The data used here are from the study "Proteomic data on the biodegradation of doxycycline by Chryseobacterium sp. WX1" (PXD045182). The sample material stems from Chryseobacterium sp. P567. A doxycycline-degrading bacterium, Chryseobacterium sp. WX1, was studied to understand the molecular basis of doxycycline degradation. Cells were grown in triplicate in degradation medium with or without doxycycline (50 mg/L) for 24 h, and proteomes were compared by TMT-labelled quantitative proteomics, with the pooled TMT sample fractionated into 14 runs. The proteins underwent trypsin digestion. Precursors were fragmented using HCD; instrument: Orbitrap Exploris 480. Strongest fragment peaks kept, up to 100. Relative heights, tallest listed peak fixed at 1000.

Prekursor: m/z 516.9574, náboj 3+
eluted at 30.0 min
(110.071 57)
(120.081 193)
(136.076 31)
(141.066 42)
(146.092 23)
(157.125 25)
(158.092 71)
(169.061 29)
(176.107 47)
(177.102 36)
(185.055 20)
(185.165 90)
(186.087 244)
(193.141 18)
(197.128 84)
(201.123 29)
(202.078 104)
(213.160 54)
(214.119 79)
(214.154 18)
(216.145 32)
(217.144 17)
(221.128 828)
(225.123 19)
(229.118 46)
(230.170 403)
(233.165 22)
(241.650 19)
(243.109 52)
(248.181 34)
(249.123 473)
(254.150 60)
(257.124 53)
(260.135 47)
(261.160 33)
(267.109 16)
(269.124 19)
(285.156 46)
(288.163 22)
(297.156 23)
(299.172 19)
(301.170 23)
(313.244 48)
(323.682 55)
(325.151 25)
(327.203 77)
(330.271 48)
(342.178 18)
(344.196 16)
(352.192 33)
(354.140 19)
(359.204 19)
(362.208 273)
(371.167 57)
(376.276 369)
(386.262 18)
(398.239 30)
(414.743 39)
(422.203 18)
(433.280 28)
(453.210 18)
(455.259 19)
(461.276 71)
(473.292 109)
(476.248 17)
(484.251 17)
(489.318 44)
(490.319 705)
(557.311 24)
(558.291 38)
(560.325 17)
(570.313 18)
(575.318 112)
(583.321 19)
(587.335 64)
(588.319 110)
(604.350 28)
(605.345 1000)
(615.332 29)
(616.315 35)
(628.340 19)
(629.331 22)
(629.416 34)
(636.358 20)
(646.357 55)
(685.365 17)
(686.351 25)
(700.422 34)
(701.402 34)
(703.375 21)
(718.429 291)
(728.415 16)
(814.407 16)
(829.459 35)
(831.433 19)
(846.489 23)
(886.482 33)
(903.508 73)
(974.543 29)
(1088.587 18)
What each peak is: immonium F at 120.081 | internal-NA-CO at 158.092 | internal-LV-CO at 185.165 | internal-NA at 186.087 | internal-ID-CO at 201.123 | internal-LV at 213.160 | internal-VN at 214.119 | a2+ at 221.128 | internal-ID at 229.118 | intact tag at 230.170 | internal-FL-CO at 233.165 | internal-NAG at 243.109 | b2+ at 249.123 | internal-AGQ at 257.124 | internal-FL at 261.160 | internal-VNA at 285.156 | internal-GQI at 299.172 | internal-LVN at 327.203 | internal-VNAG at 342.178 | b3-H2O+ at 344.196 | b3+ at 362.208 | internal-NAGQ at 371.167 | y1+ at 376.276 | internal-LVNA at 398.239 | y5-H2O++ at 414.743 | a4+ at 433.280 | b4+ at 461.276 | y2-NH3+ at 473.292 | y2+ at 490.319 | b5-H2O+ at 557.311 | b5-NH3+ at 558.291 | b5+ at 575.318 | y3-H2O+ at 587.335 | y3-NH3+ at 588.319 | y3+ at 605.345 | b6-H2O+ at 628.340 | b6-NH3+ at 629.331 | b6+ at 646.357 | b7-H2O+ at 685.365 | b7-NH3+ at 686.351 | y4-H2O+ at 700.422 | y4-NH3+ at 701.402 | b7+ at 703.375 | y4+ at 718.429 | b8-NH3+ at 814.407 | y5-NH3+ at 829.459 | b8+ at 831.433 | y5+ at 846.489 | y6-NH3+ at 886.482 | y6+ at 903.508 | y7+ at 974.543 | y8+ at 1088.587
Interpretation: TFLVNAGQIDNK[TMT6plex]
Confidence: confident
Modified residues: a TMT 6/10/11-plex tag on K12 | Calculated mass: 1547.8510 Da | Error: -0.4 ppm | Intensity explained: 82% | Protein match: SusC/RagA family TonB-linked outer membrane protein (AOB46_06790, A0A0N0IX52) | Residues: 699-710